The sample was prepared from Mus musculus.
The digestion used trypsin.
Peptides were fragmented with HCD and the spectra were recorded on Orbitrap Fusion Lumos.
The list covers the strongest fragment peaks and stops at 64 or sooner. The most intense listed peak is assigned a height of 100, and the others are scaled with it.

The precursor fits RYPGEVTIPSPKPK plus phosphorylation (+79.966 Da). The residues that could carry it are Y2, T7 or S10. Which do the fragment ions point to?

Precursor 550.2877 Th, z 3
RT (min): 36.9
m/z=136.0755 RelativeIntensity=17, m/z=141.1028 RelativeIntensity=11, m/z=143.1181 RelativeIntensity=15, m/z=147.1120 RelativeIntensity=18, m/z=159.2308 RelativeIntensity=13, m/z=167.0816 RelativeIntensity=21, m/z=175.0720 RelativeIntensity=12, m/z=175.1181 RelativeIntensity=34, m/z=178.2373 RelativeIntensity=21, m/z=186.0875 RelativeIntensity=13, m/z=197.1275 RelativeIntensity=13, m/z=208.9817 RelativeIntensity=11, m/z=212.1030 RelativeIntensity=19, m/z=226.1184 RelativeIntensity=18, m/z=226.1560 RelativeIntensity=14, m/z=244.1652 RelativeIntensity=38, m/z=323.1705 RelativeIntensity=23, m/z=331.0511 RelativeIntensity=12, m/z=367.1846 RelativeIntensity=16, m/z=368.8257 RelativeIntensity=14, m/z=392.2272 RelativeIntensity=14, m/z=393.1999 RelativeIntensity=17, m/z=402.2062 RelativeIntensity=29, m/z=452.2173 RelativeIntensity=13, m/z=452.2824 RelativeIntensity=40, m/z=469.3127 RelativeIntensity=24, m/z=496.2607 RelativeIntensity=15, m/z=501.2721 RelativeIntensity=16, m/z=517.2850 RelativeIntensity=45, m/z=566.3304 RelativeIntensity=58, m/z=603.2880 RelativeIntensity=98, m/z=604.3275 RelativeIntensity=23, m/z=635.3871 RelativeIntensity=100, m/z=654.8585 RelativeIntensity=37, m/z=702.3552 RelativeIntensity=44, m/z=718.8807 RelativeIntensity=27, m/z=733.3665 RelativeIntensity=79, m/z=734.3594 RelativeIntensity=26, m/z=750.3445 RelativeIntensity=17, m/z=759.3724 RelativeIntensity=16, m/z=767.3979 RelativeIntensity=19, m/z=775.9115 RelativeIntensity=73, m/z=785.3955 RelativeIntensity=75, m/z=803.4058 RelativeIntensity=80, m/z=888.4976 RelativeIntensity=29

The peptide is RYPGEVTIPS(ph)PKPK; the site is S10. Putting the modification on S10 matches b7 2+ at 402.2062, y6 at 733.3665 and b7 at 803.4058; putting it on T7 does not. The modification must be on S10, not on Y2, to fit b5 at 603.2880, y6 at 733.3665 and b7 at 803.4058.

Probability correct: 0.99
Identified fragments: y6-H3PO4 (635.3871) | b5 (603.2880) | b7 (803.4058) | y6 (733.3665) | b7-H2O (785.3955) | b6 (702.3552) | y4-NH3 (452.2824) | y2 (244.1652) | b7 2+ (402.2062) | y4 (469.3127) | y1 (147.1120) | b7-H2O 2+ (393.1999) | Imm-Y (136.0755) | y6 2+ (367.1846) | y2-H2O (226.1560)